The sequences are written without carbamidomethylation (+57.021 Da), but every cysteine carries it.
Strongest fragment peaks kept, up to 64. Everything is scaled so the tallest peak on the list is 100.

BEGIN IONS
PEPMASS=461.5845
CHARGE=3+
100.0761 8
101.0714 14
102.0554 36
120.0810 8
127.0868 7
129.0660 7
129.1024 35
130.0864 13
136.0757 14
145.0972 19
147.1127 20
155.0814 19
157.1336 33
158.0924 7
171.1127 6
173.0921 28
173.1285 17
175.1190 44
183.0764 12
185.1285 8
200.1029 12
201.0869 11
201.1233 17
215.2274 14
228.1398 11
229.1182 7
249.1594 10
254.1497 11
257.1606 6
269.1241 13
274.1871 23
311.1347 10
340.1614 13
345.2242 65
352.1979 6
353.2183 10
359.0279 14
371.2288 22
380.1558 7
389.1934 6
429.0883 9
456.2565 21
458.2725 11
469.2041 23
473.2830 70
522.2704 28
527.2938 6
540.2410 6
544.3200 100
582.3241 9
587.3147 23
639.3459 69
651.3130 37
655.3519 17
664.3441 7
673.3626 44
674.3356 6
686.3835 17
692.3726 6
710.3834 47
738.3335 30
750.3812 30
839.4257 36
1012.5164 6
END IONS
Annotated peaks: y(1) +R = 175.1190, y(2) +V = 274.1871, y(3) +A = 345.2242, y(4) +Q = 473.2830, y(5) +A = 544.3200, y(6) +E = 673.3626, y(11) = 1012.5164, b(3) +KLE = 371.2288, b(6) +PGG = 582.3241, b(7) +G = 639.3459, b(8) +A = 710.3834, b(9) +E = 839.4257, y(1)-NH3 = 158.0924, y(2)-NH3 = 257.1606, y(4)-NH3 = 456.2565, y(5)-NH3 = 527.2938, y(6)-H2O = 655.3519, b(3)-H2O = 353.2183, b(5)-H2O^2 = 254.1497, b(8)-H2O = 692.3726, internal PG-CO = 127.0868, internal GA = 129.0660, internal PG = 155.0814, internal AV = 171.1127, internal AE-CO = 173.0921, internal AE-H2O = 183.0764, internal AQ = 200.1029, internal AE = 201.0869, internal PGGG = 269.1241, internal PGGGA = 340.1614, internal PGGGAE = 469.2041, immonium Q = 101.0714, immonium E = 102.0554
Candidate: KLEPGGGAEAQAVR [high]
Monoisotopic mass: 1381.7314 Da
Mass error: +0.2 ppm
Backbone bonds with an ion: 9 of 13
Protein match: Filamin-C (FLNC, Q14315)
Protein's organism: Homo sapiens
Measured neutral mass: 1381.732 Da
Peptide ends: one end was not made by the enzyme
Order taken from the database: K1-E3, P4-G6

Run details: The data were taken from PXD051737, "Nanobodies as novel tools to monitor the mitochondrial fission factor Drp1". Source organism: Homo sapiens. The sample: strain: U2OS; material: cell lysate pull-down (bound fraction); extract: nanotrap immunoprecipitation. Proteolysis: trypsin. These spectra were measured on Q Exactive HF. Note that fragments of known charge are reported as if singly charged.